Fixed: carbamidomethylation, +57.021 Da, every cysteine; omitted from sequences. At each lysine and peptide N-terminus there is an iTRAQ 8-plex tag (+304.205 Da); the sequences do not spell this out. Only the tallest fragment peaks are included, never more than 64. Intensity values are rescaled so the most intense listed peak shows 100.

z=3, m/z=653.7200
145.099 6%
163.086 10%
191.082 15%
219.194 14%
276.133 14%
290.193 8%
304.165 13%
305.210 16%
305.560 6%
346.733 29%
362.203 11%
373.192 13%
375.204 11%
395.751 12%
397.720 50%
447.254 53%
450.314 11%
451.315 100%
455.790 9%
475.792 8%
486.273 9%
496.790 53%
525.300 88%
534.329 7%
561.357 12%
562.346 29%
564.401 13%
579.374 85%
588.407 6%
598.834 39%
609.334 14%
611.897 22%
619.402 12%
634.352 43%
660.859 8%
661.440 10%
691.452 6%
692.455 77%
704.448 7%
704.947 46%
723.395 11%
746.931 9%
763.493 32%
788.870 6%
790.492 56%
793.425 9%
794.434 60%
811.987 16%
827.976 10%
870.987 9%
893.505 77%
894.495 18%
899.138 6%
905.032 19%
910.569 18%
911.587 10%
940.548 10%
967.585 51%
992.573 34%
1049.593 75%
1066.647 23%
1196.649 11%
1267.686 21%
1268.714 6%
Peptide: AAM[Dioxidation]LAVVGFALQK
Estimated probability: 0.85
Runners-up: another sequence or form (confidence 0.15)
Formula: C75[13C]14H151N21[15N]2O23S; Monoisotopic mass: 1958.1484 Da; Precursor mass error: -5.2 ppm; Matched intensity: 50%; Cleavages seen: 9 of 12; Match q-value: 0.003; Organism: Phaeodactylum tricornutum; Neutral mass: 1958.138 Da; Order not fixed by the main ion series: A1-L4
Peak labels: 451.315 y1, 579.374 y2, 692.455 y3, 893.505 b6, 1049.593 b8, 794.434 b5, 967.585 y6, 992.573 b7, 763.493 y4, 346.733 y3++, 562.346 y2-NH3, 1066.647 y7, 1267.686 b10, 910.569 y5, 305.210 tag ion, 276.133 GFA internal, 304.165 VGF internal, 1196.649 b9, 723.395 b4, 375.204 VGFA internal, 455.790 y5++, 290.193 y2++

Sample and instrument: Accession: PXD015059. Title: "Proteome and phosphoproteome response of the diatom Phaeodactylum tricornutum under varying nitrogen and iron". The sample was prepared from Phaeodactylum tricornutum. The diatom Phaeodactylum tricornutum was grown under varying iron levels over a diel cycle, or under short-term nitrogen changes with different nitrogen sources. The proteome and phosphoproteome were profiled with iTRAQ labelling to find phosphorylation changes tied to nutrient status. Sample conditions: material: cells. For digestion, trypsin was used. Instrument | LTQ Orbitrap Velos.